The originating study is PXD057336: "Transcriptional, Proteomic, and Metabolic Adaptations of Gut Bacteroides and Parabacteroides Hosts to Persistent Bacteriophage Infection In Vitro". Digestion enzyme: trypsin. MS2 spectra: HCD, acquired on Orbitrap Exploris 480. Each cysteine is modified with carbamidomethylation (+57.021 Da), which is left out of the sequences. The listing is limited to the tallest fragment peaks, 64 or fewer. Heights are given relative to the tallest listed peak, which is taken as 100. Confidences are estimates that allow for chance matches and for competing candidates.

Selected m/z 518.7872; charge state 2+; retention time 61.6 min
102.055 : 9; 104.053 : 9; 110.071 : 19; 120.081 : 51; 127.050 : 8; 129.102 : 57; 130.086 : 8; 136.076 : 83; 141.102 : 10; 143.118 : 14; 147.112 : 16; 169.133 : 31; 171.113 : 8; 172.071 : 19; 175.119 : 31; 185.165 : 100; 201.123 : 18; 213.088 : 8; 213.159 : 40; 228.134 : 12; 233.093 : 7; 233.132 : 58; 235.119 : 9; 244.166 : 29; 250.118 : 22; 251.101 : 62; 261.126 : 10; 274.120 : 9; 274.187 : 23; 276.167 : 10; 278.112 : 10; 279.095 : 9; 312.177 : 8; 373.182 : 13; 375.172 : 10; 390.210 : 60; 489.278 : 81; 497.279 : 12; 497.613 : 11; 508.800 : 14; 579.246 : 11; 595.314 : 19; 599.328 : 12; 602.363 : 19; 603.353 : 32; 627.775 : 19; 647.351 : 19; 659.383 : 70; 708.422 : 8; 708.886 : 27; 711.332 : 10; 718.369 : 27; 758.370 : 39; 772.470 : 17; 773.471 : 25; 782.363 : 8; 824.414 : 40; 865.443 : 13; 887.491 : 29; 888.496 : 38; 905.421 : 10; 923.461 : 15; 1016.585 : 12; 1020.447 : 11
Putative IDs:
1. IVLTDFSNK (0.90)
Bonds covered: 3 of 8; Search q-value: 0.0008; Order not shown by the fragments: I1-V2, T4-N8
Labelled peaks: y1 +K = 147.112, y6 = 711.332, y7 +L = 824.414, b2 +IV = 213.159, y1-18 = 129.102, y1-17 = 130.086, a2 = 185.165, imm. F = 120.081
Likely co-fragmented peptide: M(+15.99)INYKDLGLVNTR/3 at m/z 518.28, with y1 = 175.119, b2 = 261.126, y2 = 276.167, b3 = 375.172, y3 = 390.210, y4 = 489.278, y5 = 602.363, y6 = 659.383, y7 = 772.470, y8 = 887.491